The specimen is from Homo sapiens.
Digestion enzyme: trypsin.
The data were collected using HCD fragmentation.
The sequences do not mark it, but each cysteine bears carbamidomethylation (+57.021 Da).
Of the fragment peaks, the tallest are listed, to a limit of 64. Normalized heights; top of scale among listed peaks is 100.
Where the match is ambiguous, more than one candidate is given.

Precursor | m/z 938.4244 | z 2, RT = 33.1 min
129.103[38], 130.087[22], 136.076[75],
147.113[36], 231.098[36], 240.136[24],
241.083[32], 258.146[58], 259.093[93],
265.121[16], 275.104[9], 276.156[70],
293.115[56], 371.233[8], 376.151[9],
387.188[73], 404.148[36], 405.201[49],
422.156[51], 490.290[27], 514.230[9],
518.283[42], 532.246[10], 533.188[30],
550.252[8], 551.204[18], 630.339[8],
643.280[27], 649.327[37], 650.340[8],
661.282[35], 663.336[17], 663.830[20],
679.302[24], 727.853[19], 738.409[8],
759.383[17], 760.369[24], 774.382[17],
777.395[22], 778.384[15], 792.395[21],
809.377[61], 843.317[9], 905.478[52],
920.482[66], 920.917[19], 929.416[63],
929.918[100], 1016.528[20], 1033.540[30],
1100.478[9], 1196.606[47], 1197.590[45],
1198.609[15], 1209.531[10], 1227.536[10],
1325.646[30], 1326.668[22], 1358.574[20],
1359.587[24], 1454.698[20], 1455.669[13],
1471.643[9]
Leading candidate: EEYEEYQKQMIEEK
Confidence in the match: 99%
PTMs: none; Chemical formula: C81H122N18O31S; Calculated mass: 1874.8244 Da; Mass error: +5.2 ppm; Backbone bonds with an ion: 12 of 13; Protein's organism: Homo sapiens; Stretches of unproven order: none
Matched peaks: y1-H2O = 129.10, y1-NH3 = 130.09, imm Y = 136.08, y1 = 147.11, a2 = 231.10, b2-H2O = 241.08, y2-H2O = 258.15, b2 = 259.09, int(EY-CO) = 265.12, int(EY-H2O) = 275.10, y2 = 276.16, int(EY) = 293.12, y3-H2O = 387.19, b3-H2O = 404.15, y3 = 405.20, b3 = 422.16, y4 = 518.28, b4-H2O = 533.19, b4 = 551.20, y5 = 649.33, y10^2 = 663.34, y11^2 = 727.85, y6-H2O = 759.38, y6-NH3 = 760.37, y6 = 777.40, y12^2 = 809.38, b6 = 843.32, y7 = 905.48, precursor-H2O^2 = 929.42, precursor-NH3^2 = 929.92, y8-NH3 = 1016.53, y8 = 1033.54, y9 = 1196.61, b9-H2O = 1209.53, b9 = 1227.54, y10 = 1325.65, b10 = 1358.57, b10 M+1 = 1359.59, y11 = 1454.70, b11 = 1471.64